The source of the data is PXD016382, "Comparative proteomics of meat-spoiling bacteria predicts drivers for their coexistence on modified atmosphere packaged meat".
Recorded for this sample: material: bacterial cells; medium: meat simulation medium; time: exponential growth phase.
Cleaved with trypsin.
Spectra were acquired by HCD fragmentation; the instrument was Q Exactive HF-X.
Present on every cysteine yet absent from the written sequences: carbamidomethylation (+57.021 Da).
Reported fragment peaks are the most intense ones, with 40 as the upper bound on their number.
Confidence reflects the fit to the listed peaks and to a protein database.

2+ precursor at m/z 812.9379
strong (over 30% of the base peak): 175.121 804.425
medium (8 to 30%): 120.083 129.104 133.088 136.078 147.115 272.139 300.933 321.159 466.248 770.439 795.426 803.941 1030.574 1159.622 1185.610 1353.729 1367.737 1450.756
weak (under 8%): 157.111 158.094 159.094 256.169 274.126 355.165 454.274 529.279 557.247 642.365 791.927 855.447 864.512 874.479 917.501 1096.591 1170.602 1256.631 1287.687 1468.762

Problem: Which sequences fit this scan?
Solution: RDGSILQFIEQYR [99%]

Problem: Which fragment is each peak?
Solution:
mz,ion
120.083,imm F
136.078,imm Y
157.111,y(1)-H2O
158.094,y(1)-NH3
175.121,y(1)
272.139,b(2)
321.159,y(2)-NH3
466.248,y(3)
529.279,b(5)
642.365,b(6)
804.425,p-NH3(2+)
855.447,y(6)
917.501,b(8)
1030.574,b(9)
1096.591,y(8)
1159.622,b(10)
1287.687,b(11)
1353.729,y(11)
1450.756,b(12)
1468.762,y(12)

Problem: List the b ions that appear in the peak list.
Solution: b2, b5, b6, b8, b9, b10, b11 and b12.

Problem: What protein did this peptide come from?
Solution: Glutamate--tRNA ligase (gltX, A0AAW8RAL4, Carnobacterium divergens), residues 258 to 270.